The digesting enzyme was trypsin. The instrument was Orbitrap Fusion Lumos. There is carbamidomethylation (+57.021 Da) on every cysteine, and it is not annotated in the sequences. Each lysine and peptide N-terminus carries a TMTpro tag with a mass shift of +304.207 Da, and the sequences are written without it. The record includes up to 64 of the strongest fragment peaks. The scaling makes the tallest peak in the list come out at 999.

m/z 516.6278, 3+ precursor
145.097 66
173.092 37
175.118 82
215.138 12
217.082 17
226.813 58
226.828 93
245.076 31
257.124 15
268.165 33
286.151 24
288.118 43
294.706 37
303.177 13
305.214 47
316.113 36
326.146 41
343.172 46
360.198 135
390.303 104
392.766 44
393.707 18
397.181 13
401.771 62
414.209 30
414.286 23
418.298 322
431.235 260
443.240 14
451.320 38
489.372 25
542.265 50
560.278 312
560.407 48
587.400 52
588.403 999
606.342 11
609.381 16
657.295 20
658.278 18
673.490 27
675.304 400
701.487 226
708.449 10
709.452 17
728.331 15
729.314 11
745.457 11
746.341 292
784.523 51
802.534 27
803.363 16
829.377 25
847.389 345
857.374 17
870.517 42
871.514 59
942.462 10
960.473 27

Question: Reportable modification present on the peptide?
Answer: No reportable modification.

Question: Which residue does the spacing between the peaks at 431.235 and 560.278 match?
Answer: The residue mass of glutamate (E) is 129.043, which matches the gap of 129.043.

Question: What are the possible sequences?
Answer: IVAITADEAGQR [confident, 99%]

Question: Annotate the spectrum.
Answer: 175.118 = y1, 303.177 = y2, 360.198 = y3, 431.235 = y4, 560.278 = y5, 675.304 = y6, 746.341 = y7, 847.389 = y8, 960.473 = y9, 418.298 = b1, 588.403 = b3, 701.487 = b4, 802.534 = b5, 286.151 = y2-NH3, 343.172 = y3-NH3, 414.209 = y4-NH3, 542.265 = y5-H2O, 657.295 = y6-H2O, 658.278 = y6-NH3, 728.331 = y7-H2O, 729.314 = y7-NH3, 829.377 = y8-H2O, 942.462 = y9-H2O, 784.523 = b5-H2O, 390.303 = a1, 489.372 = a2, 560.407 = a3, 673.490 = a4, 145.097 = TA-CO internal, 173.092 = TA internal, 215.138 = IT internal, 217.082 = DE-CO internal, 245.076 = DE internal, 257.124 = AGQ internal, 288.118 = TAD internal, 316.113 = ADE internal, 305.214 = tag ion

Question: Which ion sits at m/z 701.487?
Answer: The peak at m/z 701.487 comes from b4, that is, the first 4 residues (IVAI), charge 1+.